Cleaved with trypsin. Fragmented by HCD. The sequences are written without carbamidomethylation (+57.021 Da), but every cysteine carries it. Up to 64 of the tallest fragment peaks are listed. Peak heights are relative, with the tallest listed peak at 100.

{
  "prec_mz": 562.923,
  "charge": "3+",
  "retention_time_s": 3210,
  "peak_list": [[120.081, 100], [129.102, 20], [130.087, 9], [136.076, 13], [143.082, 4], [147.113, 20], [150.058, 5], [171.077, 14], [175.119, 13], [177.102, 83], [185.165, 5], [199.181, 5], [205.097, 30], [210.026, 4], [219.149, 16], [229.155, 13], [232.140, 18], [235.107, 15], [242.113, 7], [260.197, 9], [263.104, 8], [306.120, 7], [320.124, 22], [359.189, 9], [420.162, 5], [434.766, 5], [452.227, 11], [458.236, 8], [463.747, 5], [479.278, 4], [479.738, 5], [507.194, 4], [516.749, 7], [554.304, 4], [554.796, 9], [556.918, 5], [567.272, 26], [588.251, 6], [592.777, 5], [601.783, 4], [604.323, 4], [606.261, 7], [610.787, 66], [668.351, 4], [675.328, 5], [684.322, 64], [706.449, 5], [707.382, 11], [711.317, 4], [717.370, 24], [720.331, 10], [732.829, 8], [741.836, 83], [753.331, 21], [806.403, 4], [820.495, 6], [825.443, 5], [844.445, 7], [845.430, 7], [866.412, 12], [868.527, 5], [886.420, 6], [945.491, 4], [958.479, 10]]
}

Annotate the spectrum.
175.119: y1 +R, 232.140: y2 +G, 458.236: y4 +PE, 452.227: y8 2+, 516.749: y9 2+ +E, 567.272: y10 2+ +T, 610.787: y11 2+ +S, 684.322: y12 2+ +F, 741.836: y13 2+ +N[Deamidated], 205.097: b2 +GF, 320.124: b3 +N[Deamidated], 668.351: y6-NH3, 886.420: y8-NH3, 601.783: y11-H2O 2+, 732.829: y13-H2O 2+, 606.261: b11-H2O 2+, 177.102: a2, 556.918: prec-H2O 3+, 235.107: internal FS, 263.104: internal FN[Deamidated], 120.081: F immonium

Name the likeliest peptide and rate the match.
{"GFN[Deamidated]FSTESMARPEGR": "high"}